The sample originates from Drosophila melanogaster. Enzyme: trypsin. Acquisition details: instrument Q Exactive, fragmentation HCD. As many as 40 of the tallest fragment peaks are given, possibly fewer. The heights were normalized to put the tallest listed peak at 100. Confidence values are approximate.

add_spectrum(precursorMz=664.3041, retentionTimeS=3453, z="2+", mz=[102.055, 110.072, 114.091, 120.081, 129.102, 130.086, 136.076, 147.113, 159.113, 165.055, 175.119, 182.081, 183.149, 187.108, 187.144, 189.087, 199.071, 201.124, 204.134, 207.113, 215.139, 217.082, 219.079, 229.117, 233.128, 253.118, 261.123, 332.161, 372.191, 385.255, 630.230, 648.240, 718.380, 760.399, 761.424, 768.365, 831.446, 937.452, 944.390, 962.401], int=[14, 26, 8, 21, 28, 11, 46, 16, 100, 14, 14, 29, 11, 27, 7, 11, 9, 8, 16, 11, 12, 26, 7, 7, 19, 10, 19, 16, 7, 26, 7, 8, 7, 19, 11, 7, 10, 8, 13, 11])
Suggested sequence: ESMYHISNLAY - very strong
Modifications: none
Calculated monoisotopic mass: 1326.5914 Da
Precursor error: +1.7 ppm
Bond coverage: 5 of 10
Source protein: Protein bicaudal D (BicD, P16568)
Organism: Drosophila melanogaster
Observed mass: 1326.594 Da
Order not fixed by the main ion series: E1-S2, M3-H5, I6-N8
Peak assignments: a1 102.055; imm(H) 110.072; imm(Y) 136.076; y1 182.081; a2 189.087; b2-H2O 199.071; b2 217.082; y2 253.118; b5-H2O 630.230; b5 648.240; b8-H2O 944.390; b8 962.401